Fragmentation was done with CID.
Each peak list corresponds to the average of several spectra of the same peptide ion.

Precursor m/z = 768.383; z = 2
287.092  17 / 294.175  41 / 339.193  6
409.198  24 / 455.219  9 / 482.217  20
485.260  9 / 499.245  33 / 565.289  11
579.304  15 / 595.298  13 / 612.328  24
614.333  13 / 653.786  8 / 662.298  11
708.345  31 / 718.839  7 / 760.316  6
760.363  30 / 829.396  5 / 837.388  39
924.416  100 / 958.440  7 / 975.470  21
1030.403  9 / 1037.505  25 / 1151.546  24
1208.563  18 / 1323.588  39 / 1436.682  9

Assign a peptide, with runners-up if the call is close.
VIDGNISEEGIN[+0.9840]FK
How sure: 0.99

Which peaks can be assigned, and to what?
287.092 int DGN | 294.175 y2 | 409.198 y3 | 482.217 b5-NH3 | 499.245 b5 | 579.304 y5 | 595.298 b6-NH3 | 612.328 b6 | 653.786 y12-NH3²⁺ | 662.298 y12²⁺ | 708.345 y6 | 718.839 y13²⁺ | 837.388 y7 | 924.416 y8 | 1037.505 y9 | 1151.546 y10 | 1208.563 y11 | 1323.588 y12 | 1436.682 y13

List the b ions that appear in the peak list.
b5 and b6.